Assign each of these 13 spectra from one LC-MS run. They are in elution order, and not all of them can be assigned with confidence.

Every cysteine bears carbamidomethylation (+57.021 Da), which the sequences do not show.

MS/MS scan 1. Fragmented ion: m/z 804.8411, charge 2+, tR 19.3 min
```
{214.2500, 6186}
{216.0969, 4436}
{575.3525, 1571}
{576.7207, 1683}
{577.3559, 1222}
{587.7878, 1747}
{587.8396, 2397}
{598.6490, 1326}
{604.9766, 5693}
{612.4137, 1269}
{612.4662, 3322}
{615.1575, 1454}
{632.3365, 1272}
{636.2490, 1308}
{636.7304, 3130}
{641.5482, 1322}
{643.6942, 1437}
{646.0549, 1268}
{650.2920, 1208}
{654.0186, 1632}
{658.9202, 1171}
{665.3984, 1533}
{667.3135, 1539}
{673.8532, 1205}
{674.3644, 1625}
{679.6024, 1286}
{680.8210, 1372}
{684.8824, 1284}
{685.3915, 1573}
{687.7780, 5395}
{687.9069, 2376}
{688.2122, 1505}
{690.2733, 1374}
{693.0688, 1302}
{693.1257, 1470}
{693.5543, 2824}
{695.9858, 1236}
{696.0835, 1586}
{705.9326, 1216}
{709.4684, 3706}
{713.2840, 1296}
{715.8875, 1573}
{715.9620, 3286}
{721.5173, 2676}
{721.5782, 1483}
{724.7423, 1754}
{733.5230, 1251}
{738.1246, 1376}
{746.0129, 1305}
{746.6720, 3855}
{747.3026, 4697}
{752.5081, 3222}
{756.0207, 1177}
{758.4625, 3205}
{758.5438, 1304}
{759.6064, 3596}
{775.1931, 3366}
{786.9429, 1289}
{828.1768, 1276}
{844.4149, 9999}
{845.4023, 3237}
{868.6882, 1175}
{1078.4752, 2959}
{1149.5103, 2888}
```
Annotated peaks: -
Suggested sequence: none found

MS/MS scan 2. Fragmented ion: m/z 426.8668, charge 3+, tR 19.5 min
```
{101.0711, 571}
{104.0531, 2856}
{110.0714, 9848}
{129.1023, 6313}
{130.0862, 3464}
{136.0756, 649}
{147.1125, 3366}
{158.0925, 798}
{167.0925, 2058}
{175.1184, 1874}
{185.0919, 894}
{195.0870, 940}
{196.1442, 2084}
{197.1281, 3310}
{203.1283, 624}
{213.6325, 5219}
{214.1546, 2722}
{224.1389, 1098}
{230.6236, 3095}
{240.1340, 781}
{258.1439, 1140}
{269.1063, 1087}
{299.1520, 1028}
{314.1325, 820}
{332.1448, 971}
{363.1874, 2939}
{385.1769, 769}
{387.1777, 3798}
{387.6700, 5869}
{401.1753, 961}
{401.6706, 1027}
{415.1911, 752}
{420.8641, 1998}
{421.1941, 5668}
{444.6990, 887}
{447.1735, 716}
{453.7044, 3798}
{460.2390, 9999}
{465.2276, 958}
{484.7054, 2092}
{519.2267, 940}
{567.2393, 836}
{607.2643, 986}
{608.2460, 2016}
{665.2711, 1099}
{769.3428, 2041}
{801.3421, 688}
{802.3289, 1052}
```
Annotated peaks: -
Suggested sequence: unknown

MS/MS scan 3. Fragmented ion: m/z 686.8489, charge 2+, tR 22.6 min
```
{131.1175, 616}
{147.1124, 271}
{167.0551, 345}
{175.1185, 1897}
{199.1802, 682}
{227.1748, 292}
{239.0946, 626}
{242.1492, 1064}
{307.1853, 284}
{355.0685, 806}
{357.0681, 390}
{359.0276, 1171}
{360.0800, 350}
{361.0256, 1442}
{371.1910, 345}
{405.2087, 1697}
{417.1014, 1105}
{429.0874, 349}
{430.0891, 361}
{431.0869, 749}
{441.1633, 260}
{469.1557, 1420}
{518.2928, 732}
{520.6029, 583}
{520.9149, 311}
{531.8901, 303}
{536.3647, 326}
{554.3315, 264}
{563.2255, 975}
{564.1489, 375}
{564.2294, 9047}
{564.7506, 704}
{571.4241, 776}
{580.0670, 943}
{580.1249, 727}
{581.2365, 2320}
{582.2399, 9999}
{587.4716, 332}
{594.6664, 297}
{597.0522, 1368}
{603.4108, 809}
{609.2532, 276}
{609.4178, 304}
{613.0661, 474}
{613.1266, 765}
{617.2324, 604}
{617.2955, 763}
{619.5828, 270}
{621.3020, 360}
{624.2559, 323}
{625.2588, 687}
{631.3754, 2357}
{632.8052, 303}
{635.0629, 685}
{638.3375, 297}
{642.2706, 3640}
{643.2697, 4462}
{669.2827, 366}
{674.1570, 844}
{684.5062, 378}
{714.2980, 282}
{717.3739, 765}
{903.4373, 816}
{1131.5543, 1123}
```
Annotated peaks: -
Suggested sequence: unassigned

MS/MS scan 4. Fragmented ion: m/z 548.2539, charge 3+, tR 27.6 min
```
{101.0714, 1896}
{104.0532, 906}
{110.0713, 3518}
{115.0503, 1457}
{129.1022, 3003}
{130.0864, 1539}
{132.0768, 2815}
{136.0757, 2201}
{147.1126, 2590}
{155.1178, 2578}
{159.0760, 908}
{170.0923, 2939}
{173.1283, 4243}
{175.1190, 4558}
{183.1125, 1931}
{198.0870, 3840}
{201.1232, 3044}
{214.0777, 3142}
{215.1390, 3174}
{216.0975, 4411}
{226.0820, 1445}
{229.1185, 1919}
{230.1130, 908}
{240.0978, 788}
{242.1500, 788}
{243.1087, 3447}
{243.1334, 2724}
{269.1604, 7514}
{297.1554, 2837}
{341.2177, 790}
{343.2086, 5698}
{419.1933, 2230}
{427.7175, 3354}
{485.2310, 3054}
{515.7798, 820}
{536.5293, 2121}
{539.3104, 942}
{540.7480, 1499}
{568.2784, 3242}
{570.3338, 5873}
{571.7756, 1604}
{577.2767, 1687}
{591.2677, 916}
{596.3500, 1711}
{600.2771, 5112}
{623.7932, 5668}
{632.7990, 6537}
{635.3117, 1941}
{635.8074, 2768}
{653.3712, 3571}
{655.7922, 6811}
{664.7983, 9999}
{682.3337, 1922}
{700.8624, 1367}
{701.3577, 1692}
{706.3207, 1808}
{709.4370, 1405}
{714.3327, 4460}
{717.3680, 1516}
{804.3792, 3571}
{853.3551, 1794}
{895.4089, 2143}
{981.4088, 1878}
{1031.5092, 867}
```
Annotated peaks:
ion	m/z
y1+ +R	175.12
y3+ +PA	343.21
y6+ +GGI	570.33
y7+ +M[+15.9949]	717.37
y8++ +H	427.72
y9++ +D	485.23
y11++ +TE	600.28
y12++ +E	664.80
y13++ +V	714.33
b2+ +GG	115.05
b3+ +T	216.10
y7-CH4SO+	653.37
y10-H2O++	540.75
y11-CH4SO++	568.28
y11-H2O++	591.27
y12-CH4SO++	632.80
y12-H2O++	655.79
y13-CH4SO++	682.33
b3-H2O+	198.09
b4-H2O+	297.16
Imm-M	104.05
Imm-H	110.07
Suggested sequence: GGTVETEDHM[+15.9949]GGIPAR [very high]

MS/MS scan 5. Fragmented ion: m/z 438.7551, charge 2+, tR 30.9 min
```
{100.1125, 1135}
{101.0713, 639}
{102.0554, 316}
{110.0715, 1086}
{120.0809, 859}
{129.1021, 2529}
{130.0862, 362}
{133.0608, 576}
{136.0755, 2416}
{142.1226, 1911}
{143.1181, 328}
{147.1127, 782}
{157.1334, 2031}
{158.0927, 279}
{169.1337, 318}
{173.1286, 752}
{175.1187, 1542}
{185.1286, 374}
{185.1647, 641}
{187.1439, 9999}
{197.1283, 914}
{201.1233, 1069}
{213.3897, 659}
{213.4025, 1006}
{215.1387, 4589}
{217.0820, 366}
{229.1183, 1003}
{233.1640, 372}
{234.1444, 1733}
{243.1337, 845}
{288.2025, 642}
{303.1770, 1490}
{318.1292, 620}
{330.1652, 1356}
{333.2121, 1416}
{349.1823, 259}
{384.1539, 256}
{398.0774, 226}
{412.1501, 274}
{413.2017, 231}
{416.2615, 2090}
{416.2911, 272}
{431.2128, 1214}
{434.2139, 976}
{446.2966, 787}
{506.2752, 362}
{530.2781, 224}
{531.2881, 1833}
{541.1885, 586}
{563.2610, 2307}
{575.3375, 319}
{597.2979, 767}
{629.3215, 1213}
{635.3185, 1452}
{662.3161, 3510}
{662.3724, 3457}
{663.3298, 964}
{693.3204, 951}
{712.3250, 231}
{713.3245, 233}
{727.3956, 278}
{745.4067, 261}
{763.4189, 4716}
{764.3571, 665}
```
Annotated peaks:
ion	m/z
y1+ +K	147.11
y2+ +S	234.14
y3+ +V	333.21
y4+ +L	446.30
y5+ +E	575.34
y6+ +S	662.37
y7+ +T	763.42
b2+ +IT	215.14
b4+ +SE	431.21
y1-H2O+	129.10
y1-NH3+	130.09
y7-H2O+	745.41
b2-H2O+	197.13
b4-H2O+	413.20
a2+	187.14
int. TSE	318.13
int. SEL	330.17
Imm-E	102.06
Suggested sequence: ITSELVSK [very high]

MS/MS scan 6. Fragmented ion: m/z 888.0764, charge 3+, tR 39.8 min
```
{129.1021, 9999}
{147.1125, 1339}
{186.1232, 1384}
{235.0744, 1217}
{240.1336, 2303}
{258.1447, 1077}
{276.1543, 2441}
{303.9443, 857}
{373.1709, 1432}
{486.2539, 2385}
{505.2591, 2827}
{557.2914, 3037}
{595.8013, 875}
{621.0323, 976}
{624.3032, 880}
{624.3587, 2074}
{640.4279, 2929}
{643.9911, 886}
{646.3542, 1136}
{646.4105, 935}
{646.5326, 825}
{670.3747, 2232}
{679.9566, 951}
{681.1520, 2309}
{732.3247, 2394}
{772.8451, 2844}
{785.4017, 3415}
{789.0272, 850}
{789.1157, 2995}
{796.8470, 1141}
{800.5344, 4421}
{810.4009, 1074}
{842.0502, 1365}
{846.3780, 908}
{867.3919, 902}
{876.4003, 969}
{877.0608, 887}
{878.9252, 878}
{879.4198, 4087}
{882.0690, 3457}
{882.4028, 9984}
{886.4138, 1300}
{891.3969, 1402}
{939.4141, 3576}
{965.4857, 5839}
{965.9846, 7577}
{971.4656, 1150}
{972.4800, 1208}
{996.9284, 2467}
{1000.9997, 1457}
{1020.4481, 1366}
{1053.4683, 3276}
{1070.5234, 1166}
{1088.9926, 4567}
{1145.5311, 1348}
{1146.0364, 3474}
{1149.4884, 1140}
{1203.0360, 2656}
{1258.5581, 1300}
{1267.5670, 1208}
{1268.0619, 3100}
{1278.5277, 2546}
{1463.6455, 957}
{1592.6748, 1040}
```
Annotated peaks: -
Suggested sequence: none found

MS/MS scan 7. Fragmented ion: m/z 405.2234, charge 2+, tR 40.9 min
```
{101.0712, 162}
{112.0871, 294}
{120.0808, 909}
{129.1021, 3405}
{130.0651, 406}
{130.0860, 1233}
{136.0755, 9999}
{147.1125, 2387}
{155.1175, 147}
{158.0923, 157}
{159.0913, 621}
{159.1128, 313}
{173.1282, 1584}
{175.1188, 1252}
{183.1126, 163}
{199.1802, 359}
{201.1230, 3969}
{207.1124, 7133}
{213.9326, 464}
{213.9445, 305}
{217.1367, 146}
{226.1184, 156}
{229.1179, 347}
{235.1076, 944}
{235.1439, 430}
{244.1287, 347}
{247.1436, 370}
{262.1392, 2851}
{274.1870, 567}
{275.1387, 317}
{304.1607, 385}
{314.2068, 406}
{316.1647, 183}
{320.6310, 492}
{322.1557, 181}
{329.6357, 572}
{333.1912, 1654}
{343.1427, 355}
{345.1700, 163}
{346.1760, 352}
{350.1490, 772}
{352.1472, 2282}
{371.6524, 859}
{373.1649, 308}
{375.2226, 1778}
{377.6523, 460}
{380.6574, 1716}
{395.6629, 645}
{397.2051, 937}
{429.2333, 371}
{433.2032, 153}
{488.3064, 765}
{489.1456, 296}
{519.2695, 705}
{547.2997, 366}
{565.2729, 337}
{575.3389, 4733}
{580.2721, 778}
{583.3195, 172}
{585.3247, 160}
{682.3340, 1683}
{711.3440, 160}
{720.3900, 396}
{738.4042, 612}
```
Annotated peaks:
ion	m/z
y1+ +K	147.11
y2+ +D	262.14
y3+ +L	375.22
y4+ +L	488.31
y5+ +S	575.34
y6+ +Y	738.40
b2+ +AY	235.11
y1-H2O+	129.10
y1-NH3+	130.09
y2-H2O+	244.13
y6-H2O+	720.39
a2+	207.11
int. SL-CO	173.13
int. SL-H2O	183.11
int. SL	201.12
int. LD	229.12
int. SLL	314.21
int. SLLD	429.23
Imm-Y	136.08
Suggested sequence: AYSLLDK [very high]

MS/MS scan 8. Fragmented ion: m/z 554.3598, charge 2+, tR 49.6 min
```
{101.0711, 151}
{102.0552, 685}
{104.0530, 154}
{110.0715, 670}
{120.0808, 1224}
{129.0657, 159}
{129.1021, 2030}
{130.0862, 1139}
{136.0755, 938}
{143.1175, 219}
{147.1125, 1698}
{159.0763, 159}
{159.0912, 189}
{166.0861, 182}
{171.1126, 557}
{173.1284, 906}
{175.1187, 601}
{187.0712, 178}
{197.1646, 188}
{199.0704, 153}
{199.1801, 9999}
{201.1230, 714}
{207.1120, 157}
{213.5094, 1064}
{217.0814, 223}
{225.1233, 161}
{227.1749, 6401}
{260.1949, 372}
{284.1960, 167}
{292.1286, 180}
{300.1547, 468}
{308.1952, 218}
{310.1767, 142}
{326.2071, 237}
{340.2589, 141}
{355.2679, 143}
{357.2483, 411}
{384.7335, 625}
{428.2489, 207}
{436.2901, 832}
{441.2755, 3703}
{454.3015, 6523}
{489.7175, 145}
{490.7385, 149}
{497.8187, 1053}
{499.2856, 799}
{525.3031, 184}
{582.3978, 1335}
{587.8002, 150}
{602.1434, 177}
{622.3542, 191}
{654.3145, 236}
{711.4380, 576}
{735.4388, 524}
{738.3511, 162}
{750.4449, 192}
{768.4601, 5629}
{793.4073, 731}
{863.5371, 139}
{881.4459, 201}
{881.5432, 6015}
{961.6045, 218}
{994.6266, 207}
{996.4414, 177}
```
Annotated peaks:
ion	m/z
y1+ +K	147.11
y2+ +L	260.19
y3+ +P	357.25
y4+ +P	454.30
y5+ +K	582.40
y6+ +E	711.44
y7+ +G	768.46
y7++	384.73
y8+ +L	881.54
y8++	441.28
y9+ +L	994.63
y9++	497.82
b2+ +LL	227.17
b3+ +L	340.26
b9+	961.60
y1-H2O+	129.10
y1-NH3+	130.09
y4-H2O+	436.29
y7-H2O+	750.44
y8-H2O+	863.54
a2+	199.18
int. LG-CO	143.12
int. GE-CO	159.08
int. LG	171.11
int. GE	187.07
int. LLG	284.20
int. LGE	300.15
int. PPL	308.20
int. LGEK	428.25
Imm-E	102.06
Suggested sequence: LLLGEKPPLK [very high]

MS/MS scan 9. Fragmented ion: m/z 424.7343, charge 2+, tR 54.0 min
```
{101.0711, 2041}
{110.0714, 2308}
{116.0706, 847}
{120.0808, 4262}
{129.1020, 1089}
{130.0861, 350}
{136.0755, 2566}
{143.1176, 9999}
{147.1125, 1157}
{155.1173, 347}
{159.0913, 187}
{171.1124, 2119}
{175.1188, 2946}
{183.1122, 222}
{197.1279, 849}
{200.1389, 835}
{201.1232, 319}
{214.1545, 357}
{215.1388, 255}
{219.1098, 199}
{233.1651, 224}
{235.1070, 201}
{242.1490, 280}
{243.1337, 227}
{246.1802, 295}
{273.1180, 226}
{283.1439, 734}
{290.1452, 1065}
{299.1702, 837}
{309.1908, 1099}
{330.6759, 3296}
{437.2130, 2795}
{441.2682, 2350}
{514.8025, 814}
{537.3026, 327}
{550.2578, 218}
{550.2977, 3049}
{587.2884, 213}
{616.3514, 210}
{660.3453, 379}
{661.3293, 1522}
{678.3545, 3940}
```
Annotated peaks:
ion	m/z
y1+ +R	175.12
y2+ +D	290.15
y3+ +F	437.21
y4+ +L	550.30
y5+ +Q	678.35
b2+ +GI	171.11
b3+ +Q	299.17
y2-NH3+	273.12
y5-H2O+	660.35
y5-NH3+	661.33
y5-H2O++	330.68
a2+	143.12
int. IQ-CO	214.15
int. IQ	242.15
Imm-Q	101.07
Imm-F	120.08
Suggested sequence: GIQLFDR [very high]

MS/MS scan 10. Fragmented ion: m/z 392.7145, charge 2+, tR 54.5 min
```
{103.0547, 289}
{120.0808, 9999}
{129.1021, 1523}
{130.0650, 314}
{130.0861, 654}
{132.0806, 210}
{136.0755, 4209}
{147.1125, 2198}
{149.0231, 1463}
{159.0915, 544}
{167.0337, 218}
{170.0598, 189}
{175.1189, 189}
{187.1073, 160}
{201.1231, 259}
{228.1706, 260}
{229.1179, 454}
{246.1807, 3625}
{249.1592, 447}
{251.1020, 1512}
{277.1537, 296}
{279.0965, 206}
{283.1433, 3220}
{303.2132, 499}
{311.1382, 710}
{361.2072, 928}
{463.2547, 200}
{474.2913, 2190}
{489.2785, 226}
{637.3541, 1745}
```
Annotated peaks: -
Suggested sequence: not identified

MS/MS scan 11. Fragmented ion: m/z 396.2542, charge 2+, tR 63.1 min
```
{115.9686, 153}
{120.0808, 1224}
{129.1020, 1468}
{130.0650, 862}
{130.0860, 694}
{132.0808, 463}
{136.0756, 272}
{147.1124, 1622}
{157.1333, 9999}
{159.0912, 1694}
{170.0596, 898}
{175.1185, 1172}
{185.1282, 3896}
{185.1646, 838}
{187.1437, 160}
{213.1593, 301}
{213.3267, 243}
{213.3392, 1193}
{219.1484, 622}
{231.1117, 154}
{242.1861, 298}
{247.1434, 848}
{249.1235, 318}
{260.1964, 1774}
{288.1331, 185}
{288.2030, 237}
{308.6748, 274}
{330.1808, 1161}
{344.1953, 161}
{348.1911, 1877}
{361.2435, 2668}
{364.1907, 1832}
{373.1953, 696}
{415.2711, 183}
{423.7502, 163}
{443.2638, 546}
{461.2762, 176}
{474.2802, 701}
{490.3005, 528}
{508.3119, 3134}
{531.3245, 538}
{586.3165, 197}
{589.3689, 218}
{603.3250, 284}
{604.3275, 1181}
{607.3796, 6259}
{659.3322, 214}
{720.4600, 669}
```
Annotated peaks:
ion	m/z
y1+ +K	147.11
y2+ +L	260.20
y3+ +T	361.24
y4+ +F	508.31
y5+ +V	607.38
y6+ +L	720.46
b2+ +AL	185.13
y1-H2O+	129.10
y1-NH3+	130.09
y2-H2O+	242.19
y4-H2O+	490.30
y5-H2O+	589.37
a2+	157.13
int. LV-CO	185.16
int. LV	213.16
int. VF-CO	219.15
int. FT-H2O	231.11
int. VF	247.14
int. FT	249.12
int. VFT-H2O	330.18
int. VFT	348.19
int. LVFT	461.28
Imm-F	120.08
Suggested sequence: ALVFTLK [very high]

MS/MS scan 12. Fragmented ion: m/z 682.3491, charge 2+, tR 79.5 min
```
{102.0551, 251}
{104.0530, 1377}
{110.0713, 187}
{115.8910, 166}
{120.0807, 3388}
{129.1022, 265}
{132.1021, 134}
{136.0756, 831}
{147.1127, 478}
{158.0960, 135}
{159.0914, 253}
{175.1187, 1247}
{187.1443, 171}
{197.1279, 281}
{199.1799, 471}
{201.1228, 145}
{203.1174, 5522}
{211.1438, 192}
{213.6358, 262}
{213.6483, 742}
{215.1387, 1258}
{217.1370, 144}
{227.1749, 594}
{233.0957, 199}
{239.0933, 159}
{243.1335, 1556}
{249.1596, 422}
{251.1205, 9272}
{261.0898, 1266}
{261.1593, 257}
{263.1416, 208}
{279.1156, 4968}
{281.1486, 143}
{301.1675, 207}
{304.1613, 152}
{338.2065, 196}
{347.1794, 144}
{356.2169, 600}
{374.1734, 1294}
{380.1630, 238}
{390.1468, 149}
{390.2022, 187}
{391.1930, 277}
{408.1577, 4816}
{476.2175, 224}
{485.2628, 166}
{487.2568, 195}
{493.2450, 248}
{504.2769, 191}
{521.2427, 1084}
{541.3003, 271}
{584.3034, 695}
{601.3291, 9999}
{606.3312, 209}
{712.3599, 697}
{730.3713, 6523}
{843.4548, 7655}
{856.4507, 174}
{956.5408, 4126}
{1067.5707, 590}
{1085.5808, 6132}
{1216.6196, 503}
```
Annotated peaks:
ion	m/z
y1+ +R	175.12
y2+ +E	304.16
y3+ +S	391.19
y4+ +L	504.28
y5+ +P	601.33
y5++	301.17
y6+ +E	730.37
y7+ +L	843.45
y8+ +L	956.54
y9+ +E	1085.58
y10+ +M	1216.62
b2+ +FM	279.12
b3+ +E	408.16
b4+ +L	521.24
y5-NH3+	584.30
y6-H2O+	712.36
y9-H2O+	1067.57
b3-H2O+	390.15
a2+	251.12
a3+	380.16
a4+	493.25
int. LL-CO	199.18
int. LS	201.12
int. PL	211.14
int. EL-CO	215.14
int. LL	227.17
int. ME-CO	233.10
int. EL	243.13
int. ME	261.09
int. ELL-H2O	338.21
int. ELL	356.22
int. MEL	374.17
int. ELLE	485.26
int. MELL	487.26
Imm-E	102.06
Imm-M	104.05
Imm-F	120.08
Suggested sequence: FMELLEPLSER [very high]

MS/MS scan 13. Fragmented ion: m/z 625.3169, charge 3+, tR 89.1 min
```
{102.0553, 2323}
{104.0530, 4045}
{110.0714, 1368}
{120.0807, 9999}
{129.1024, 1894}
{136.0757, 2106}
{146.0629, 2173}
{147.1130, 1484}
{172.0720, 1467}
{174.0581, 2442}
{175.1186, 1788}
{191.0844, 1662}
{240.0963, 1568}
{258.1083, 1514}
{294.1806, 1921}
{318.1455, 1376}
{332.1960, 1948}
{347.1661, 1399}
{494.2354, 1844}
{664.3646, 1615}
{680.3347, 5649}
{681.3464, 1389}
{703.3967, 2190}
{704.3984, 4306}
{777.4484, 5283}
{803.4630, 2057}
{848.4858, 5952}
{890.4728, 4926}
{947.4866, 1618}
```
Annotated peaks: -
Suggested sequence: no reliable match

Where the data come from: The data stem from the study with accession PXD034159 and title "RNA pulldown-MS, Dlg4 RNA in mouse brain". Derived from Mus musculus. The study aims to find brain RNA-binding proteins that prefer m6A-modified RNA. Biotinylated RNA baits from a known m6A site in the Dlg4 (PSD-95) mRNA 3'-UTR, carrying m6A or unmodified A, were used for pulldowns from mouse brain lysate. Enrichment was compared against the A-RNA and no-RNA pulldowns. Experimental condition: material: brain lysate; extract: RNA pulldown eluate (biotin elution). Digestion was done with trypsin. Recorded on Q Exactive HF.